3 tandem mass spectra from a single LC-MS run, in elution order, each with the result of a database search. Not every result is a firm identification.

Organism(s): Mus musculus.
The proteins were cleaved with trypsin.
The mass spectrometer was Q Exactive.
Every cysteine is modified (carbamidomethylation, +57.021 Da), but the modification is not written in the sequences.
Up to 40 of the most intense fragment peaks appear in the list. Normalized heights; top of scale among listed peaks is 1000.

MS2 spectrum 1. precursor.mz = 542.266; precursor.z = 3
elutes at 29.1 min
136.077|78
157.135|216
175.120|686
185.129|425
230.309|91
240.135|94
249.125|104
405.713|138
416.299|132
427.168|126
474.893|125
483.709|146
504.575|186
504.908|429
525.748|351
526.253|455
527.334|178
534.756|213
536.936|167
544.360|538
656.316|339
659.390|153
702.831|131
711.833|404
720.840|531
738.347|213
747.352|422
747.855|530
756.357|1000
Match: IAEKDEEIDQLKR + a calcium ion in place of two protons (+37.947 Da) (site open)
Conf.: fairly high
Observed mass: 1623.776 Da
Peaks accounted for: a2 (157.135) | y1 (175.120) | b2 (185.129) | y3 (416.299) | b7²⁺ (427.168) | b8²⁺ (483.709) | y12³⁺ (504.575) | y8-H2O²⁺ (525.748) | y8-H2O²⁺ isotope (526.253) | y4-NH3 (527.334) | y8²⁺ (534.756) | y4 (544.360) | y10²⁺ (656.316) | y5 (659.390) | y11-H2O²⁺ (711.833) | y11²⁺ (720.840) | y12-H2O²⁺ (747.352) | y12-H2O²⁺ isotope (747.855) | y12²⁺ (756.357)

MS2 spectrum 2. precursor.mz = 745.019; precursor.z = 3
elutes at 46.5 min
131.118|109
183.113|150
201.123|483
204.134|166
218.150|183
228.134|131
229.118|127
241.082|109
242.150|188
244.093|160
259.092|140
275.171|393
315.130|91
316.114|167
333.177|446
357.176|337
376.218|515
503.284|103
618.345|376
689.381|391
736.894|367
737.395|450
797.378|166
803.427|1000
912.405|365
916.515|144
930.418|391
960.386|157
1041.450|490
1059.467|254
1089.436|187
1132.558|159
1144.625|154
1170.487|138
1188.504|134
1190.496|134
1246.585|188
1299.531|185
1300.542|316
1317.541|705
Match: unidentified
Observed mass: 2232.035 Da

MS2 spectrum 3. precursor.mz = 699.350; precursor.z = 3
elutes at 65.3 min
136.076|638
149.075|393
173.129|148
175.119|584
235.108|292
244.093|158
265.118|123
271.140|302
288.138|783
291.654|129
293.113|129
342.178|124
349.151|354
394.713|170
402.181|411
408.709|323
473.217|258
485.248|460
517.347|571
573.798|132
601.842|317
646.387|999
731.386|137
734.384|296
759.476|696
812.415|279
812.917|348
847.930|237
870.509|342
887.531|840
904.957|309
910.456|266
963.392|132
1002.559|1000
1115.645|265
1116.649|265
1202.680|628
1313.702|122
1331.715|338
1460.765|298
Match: MK(fo)NAYEESLDQLETLKR
Conf.: low
Also possible: (fo)-MKNAYEESLDQLETLKR [very low]
Same sequence; the site is what is uncertain.
Taxon: Mus musculus
Observed mass: 2095.028 Da
Peaks accounted for under the best match: imm. Y (136.076) | y1 (175.119) | AY internal (235.108) | DQ internal (244.093) | YE-CO internal (265.118) | K(fo)N internal (271.140) | b2 (288.138) | YE internal (293.113) | K(fo)NA internal (342.178) | NAY internal (349.151) | b3 (402.181) | b4 (473.217) | y4 (517.347) | y10²⁺ (601.842) | y5 (646.387) | y6 (759.476) | y13²⁺ (812.415) | y13²⁺ isotope (812.917) | y14²⁺ (847.930) | y7-NH3 (870.509) | y7 (887.531) | y15²⁺ (904.957) | b8-H2O (963.392) | y8 (1002.559) | y9 (1115.645) | y9 isotope (1116.649) | y10 (1202.680) | y11-H2O (1313.702) | y11 (1331.715) | y12 (1460.765)